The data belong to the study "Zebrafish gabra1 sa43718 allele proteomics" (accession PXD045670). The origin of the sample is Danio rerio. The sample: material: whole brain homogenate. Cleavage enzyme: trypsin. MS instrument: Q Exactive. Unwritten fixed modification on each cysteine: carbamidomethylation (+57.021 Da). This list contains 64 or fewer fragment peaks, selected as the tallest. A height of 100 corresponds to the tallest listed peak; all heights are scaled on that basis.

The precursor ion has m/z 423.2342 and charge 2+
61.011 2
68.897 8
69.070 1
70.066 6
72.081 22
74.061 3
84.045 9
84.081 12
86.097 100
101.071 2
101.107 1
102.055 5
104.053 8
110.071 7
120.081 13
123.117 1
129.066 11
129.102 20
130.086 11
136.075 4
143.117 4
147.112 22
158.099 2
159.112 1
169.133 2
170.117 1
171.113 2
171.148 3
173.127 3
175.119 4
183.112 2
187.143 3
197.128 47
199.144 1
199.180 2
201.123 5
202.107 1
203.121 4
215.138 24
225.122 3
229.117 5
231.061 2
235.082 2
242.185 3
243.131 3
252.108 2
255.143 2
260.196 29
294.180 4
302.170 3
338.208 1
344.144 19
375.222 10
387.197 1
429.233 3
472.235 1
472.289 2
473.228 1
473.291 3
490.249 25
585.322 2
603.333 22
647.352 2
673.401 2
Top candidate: EILDDLK
How sure: very high
Alternative assignments: none
Modified residues: none | Chemical formula: C37H64N8O14 | Mass error: -0.4 ppm | Matched intensity: 63% | Bonds covered: 5 of 6 | Protein: Recoverin 3 (rcvrn3, Q1LUD3) | Protein positions: 12-18 | Protein's organism: Danio rerio | Observed mass: 844.454 Da
Fragment assignments:
61.011 2 unknown
68.897 8 unknown
69.070 1 unknown
70.066 6 unknown
72.081 22 unknown
74.061 3 unknown
84.045 9 imm(E-H2O)
84.081 12 imm(K-NH3)
86.097 100 imm(L/I)
101.071 2 unknown
101.107 1 imm(K)
102.055 5 a1
104.053 8 unknown
110.071 7 unknown
120.081 13 unknown
123.117 1 unknown
129.066 11 unknown
129.102 20 y1-H2O
130.086 11 y1-NH3
136.075 4 unknown
143.117 4 unknown
147.112 22 y1
158.099 2 unknown
159.112 1 unknown
169.133 2 unknown
170.117 1 unknown
171.113 2 unknown
171.148 3 unknown
173.127 3 unknown
175.119 4 unknown
183.112 2 unknown
187.143 3 unknown
197.128 47 unknown
199.144 1 unknown
199.180 2 unknown
201.123 5 int LD-CO
202.107 1 unknown
203.121 4 unknown
215.138 24 a2
225.122 3 b2-H2O
229.117 5 int LD
231.061 2 int DD
235.082 2 unknown
242.185 3 y2-H2O
243.131 3 b2
252.108 2 unknown
255.143 2 unknown
260.196 29 y2
294.180 4 unknown
302.170 3 y5++
338.208 1 b3-H2O
344.144 19 int LDD
375.222 10 y3
387.197 1 unknown
429.233 3 unknown
472.235 1 y4-H2O
472.289 2 unknown
473.228 1 unknown
473.291 3 unknown
490.249 25 y4
585.322 2 y5-H2O
603.333 22 y5
647.352 2 unknown
673.401 2 unknown